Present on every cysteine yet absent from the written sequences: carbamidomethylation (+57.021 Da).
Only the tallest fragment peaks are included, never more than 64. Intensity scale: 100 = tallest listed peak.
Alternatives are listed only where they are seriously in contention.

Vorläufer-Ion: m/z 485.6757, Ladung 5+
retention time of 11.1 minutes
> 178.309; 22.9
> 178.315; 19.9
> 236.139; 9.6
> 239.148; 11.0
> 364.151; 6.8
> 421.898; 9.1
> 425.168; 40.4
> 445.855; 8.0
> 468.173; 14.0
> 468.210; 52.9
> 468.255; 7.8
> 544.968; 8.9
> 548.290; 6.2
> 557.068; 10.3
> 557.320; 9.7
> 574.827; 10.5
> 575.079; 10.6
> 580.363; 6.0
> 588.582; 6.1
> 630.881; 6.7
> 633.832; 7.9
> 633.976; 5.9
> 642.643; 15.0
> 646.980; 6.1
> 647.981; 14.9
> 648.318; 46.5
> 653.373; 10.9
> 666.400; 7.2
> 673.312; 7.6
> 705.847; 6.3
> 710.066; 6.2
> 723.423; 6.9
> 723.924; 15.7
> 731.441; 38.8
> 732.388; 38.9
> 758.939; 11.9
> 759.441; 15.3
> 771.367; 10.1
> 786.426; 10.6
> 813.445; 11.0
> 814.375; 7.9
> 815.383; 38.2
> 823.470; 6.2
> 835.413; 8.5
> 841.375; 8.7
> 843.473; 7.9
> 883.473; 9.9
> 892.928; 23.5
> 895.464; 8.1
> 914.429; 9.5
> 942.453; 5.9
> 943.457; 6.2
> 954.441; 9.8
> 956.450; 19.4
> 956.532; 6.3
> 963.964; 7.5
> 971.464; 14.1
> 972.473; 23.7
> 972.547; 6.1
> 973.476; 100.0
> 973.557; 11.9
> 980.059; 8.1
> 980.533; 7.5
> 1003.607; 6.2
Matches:
- GAAPPGQKGQANATRIPAKTPPAPK - 0.90
Modified residues: none
Elemental formula: C106H178N34O31
Calculated monoisotopic mass: 2423.3397 Da
Precursor error: +1.0 ppm
Matched intensity: 13%
Bonds covered: 10 of 24
Precursor neutral mass: 2423.342 Da
Order not fixed by the main ion series: G1-A3, P5-G6, Q7-Q10, I16-P17, A18-K25
Interpreted peaks: y22^5 (445.855), c6 (468.255), c17+++ (544.968), z11++ (580.363), z12++ (630.881), c14++ (633.832), z19+++ (653.373), z13++ (666.400), y21+++ (710.066), z14++ (723.423), z15++ (758.939), z15++ M+1 (759.441), c11 (980.533), z10 (1003.607)

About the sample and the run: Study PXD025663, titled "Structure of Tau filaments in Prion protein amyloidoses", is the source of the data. The sample comes from Homo sapiens. Sarkosyl-insoluble Tau from frontal cortex grey matter; urea denaturation, TCEP/chloroacetamide, trypsin/Lys-C digestion, Sep-Pak cleanup; 90 min nanoLC on 25 cm EasySpray C18, Orbitrap Fusion Lumos DDA with CID or EThcD/HCD decision tree. Recorded for this sample: material: frontal cortex; clinical group: Alzheimer disease; extract: sarkosyl-insoluble Tau fraction. Digestion enzyme: trypsin. Note that the data were acquired on Orbitrap Fusion Lumos with EThcD fragmentation.